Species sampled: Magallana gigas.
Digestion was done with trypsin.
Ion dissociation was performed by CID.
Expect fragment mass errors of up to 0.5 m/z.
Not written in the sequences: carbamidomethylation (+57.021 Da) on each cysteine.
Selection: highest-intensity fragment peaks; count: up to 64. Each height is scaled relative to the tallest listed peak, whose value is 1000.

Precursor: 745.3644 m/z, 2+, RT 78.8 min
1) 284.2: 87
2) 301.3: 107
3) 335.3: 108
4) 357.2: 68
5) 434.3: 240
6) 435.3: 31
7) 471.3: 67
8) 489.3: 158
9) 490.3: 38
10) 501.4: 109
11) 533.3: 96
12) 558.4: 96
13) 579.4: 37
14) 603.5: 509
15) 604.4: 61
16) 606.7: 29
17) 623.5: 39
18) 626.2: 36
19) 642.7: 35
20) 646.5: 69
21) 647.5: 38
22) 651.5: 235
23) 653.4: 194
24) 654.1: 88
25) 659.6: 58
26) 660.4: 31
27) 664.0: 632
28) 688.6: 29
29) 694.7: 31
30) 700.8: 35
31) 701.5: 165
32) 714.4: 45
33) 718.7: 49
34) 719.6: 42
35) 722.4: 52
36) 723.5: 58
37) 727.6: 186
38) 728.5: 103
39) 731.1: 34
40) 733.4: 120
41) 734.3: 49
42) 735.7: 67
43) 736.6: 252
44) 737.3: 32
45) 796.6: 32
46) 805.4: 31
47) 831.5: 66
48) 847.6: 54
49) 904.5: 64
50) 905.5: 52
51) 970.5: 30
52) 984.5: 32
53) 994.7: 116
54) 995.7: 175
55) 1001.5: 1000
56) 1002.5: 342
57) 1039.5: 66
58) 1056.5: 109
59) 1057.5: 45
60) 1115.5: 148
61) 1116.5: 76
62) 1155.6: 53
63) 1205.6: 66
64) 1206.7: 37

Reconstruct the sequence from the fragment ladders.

For the precursor at m/z 745.3644 in charge state 2+, the neutral mass is 1488.714 Da.

y ladder from the C-terminus, baseline water + proton = 19.018:
y2 335.3: +316.3 = possibly C(+57.02) + R (order not shown)
y3 434.3: +99.0 = V
y4 533.3: +99.0 = V
y5 646.5: +113.2 = L/I
y6 733.4: +86.9 = S
y7 847.6: +114.2 = N
y8 904.5: +56.9 = G
y9 1001.5: +97.0 = P
y10 1115.5: +114.0 = N
Going from the last y ion to the whole peptide (MH+): 374.2 = a gap of unknown composition

The b series goes from the N-terminus, and its starting value is a proton (1.007):
b(n) 489.3: +488.3 = a gap of unknown composition
b(n) 1056.5: +567.2 = a gap of unknown composition
b(n) 1155.6: +99.1 = V
End of the b ladder to MH+ - H2O: 316.1 = possibly C(+57.02) + R (order not shown)

These steps get as far as (374.2 Da)NPGNSLVV(316.3 Da), leaving the gaps open. Read L as L or I.

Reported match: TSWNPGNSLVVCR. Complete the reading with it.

374.2 Da is TSW, whose residues add up to 374.159.
316.3 Da is C[Carbamidomethyl]R, whose residues add up to 316.132.
The whole peptide comes to 1488.714 Da, against 1488.714 measured.

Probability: 99%
Fragment ions:
y2+ 335.3
y3+ 434.3
y4+ 533.3
y5+ 646.5
y6+ 733.4
y7+ 847.6
y8+ 904.5
y9+ 1001.5
y9++ 501.4
y10+ 1115.5
y11++ 651.5
b4+ 489.3
b10+ 1056.5
b11+ 1155.6
y9-NH3+ 984.5
b3-H2O+ 357.2
b4-H2O+ 471.3
b6-NH3+ 626.2
b10-NH3+ 1039.5
y10++ or a5+ 558.4
p-H2O++ 736.6
y3+ isotope 435.3
b4+ isotope 490.3
y5+ isotope 647.5
y6+ isotope 734.3
y9+ isotope 1002.5
b10+ isotope 1057.5
y10+ isotope 1116.5